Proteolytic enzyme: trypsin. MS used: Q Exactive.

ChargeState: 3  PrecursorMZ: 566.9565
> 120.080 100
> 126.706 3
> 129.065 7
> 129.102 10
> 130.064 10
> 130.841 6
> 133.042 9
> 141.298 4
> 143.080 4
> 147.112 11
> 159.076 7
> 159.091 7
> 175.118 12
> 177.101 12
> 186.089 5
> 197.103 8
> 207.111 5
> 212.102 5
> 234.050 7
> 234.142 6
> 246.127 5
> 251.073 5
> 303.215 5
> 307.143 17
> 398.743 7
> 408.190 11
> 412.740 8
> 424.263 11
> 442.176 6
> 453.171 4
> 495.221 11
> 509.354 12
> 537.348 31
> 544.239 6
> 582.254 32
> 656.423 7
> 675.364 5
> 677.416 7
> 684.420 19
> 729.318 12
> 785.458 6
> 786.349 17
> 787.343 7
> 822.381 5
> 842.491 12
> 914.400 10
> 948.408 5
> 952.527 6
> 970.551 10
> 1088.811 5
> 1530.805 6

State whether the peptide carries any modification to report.
Yes. Mods: carbamidomethylation on C15.

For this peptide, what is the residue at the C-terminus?
That is lysine (K).

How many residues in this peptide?
It contains 16 residues.

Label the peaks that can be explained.
y1 +K 147.112
y2 +C(cam) 307.143
y3 +T 408.190
y4 +S 495.221
y5 +S 582.254
y6 +F 729.318
y7 +G 786.349
y9 +GA 914.400
b4 424.263
b5 +L 537.348
b6 +F 684.420
b7 +T 785.458
b8 +G 842.491
b10 +AG 970.551
y1-H2O 129.102
b2-NH3 197.103
b8-H2O++ 412.740
b10-H2O 952.527
a5 509.354
a6 656.423
internal GA 129.065
internal TG 159.076
imm F 120.080
imm C(cam) 133.042

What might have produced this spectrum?
- GRPILFTGAGFSSTC(cam)K 0.99